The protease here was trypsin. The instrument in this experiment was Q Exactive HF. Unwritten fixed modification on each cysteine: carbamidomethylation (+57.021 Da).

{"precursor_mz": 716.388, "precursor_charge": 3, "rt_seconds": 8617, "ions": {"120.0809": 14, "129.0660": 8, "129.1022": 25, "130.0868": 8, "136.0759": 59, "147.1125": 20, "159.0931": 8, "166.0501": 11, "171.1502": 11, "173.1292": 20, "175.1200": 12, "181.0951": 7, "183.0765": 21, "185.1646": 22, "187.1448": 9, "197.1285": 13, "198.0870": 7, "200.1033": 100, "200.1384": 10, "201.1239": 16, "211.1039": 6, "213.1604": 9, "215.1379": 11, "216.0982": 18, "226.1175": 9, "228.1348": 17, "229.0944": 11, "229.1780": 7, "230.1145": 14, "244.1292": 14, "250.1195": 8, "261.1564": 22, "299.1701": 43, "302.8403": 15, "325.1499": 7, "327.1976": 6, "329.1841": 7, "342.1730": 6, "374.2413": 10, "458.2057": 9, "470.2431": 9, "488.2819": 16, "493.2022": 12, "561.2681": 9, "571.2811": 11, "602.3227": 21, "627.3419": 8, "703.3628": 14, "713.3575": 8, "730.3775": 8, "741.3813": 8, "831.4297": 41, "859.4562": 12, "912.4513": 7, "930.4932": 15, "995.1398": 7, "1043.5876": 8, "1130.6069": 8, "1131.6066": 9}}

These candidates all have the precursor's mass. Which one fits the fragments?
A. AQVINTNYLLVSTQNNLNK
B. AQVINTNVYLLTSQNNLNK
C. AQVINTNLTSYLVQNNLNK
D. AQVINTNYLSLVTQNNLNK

D; AQVINTNYLSLVTQNNLNK. b and y ions matched: 12 for A, 10 for B, 10 for C and 14 for D.

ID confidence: 99%
Peak identities: y1-H2O 129.10; y1-NH3 130.09; imm(Y) 136.08; y1 147.11; int. LS-CO 173.13; b2-NH3 183.08; int. VI-CO 185.16; int. NT-H2O 198.09; b2 200.10; int. QV-CO 200.14; int. LS 201.12; int. VI 213.16; int. NT 216.10; int. QV 228.13; int. NN 229.09; int. TQ 230.11; y2-NH3 244.13; y2 261.16; b3 299.17; int. NNL 342.17; y3 374.24; y4 488.28; int. NTNY 493.20; y5 602.32; b6 627.34; y6-NH3 713.36; y6 730.38; b7 741.38; y7 831.43; y15-H2O 2+ 859.46; y8 930.49; y9 1043.59; y10 1130.61; y10 13C 1131.61